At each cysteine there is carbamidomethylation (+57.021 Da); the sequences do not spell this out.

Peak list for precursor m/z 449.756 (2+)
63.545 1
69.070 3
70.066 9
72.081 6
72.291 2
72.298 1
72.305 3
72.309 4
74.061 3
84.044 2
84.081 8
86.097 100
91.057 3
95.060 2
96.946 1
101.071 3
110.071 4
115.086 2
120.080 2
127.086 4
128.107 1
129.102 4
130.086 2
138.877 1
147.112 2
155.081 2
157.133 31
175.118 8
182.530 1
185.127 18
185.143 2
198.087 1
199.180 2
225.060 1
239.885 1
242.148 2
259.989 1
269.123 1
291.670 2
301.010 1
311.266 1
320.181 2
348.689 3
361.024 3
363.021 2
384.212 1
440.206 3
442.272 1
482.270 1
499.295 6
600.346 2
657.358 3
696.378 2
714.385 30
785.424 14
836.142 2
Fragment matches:
  175.118 y1 +R
  442.272 y4 +GPL
  499.295 y5 +G
  600.346 y6 +T
  657.358 y7 +G
  714.385 y8 +G
  785.424 y9 +A
  185.127 b2 +IA
  242.148 b3 +G
  482.270 y5-17
  291.670 y6-18^2
  320.181 y7-18^2
  696.378 y8-18
  348.689 y8-18^2
  384.212 y9-18^2
  157.133 a2
  127.086 int. GP-28
  155.081 int. GP
  70.066 immonium P
  74.061 immonium T
  86.097 immonium L/I
Proposed peptide: IAGGTGGPLR
Probability correct: 99%
Monoisotopic mass: 897.5032 Da | Matched intensity: 75% | Neutral mass: 897.497 Da | Order taken from the database: G7-L9

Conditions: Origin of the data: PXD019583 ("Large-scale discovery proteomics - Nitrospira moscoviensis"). Sample origin: Nitrospira moscoviensis. Experimental condition: run type: fraction series; strain: M-1; genome: NZ_CP011801.1; material: cells; medium: NOB mineral salts medium with nitrite; setting: membrane bioreactor, steady state; extract: soluble protein fraction, high pH reversed-phase fractionated; fraction: high pH fraction 4. Protein cleavage by trypsin. MS used: Q Exactive.